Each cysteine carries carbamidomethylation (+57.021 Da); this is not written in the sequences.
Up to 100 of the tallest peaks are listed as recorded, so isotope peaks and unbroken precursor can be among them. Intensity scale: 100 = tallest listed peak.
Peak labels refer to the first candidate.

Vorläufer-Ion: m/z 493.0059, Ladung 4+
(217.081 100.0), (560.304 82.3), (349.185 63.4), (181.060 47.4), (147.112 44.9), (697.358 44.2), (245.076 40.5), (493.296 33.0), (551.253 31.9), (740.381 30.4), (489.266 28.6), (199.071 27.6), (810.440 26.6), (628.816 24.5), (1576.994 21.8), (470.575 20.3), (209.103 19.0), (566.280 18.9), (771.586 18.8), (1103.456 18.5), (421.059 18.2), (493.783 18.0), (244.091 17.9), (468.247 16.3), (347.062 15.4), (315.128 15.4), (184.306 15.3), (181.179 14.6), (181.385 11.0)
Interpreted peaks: y1 +K (147.112), y4 +ENV (489.266), y5 +A (560.304), y6 +H (697.358), y6^2+ (349.185), y7 +L (810.440), b2 +DE (245.076), b12^3+ (470.575), a2 (217.081), internal-HA (209.103), internal-EN (244.091), internal-AEN (315.128)
ID: DETKKTQNDVLHAENVK (90%)
PTMs: none
Chemical formula: C82H137N25O31
Theoretical neutral mass: 1967.9912 Da
Mass error: +1.7 ppm
Protein: Radixin (Rdx, P26043)
Location: 540-556
Order not fixed by the main ion series: D1-E2, T3-V10, E14-V16

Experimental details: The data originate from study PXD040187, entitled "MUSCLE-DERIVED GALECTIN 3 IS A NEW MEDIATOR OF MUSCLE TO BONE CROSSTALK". Taxonomy: Mus musculus. Protease for the digest: trypsin. MS instrument: Q Exactive.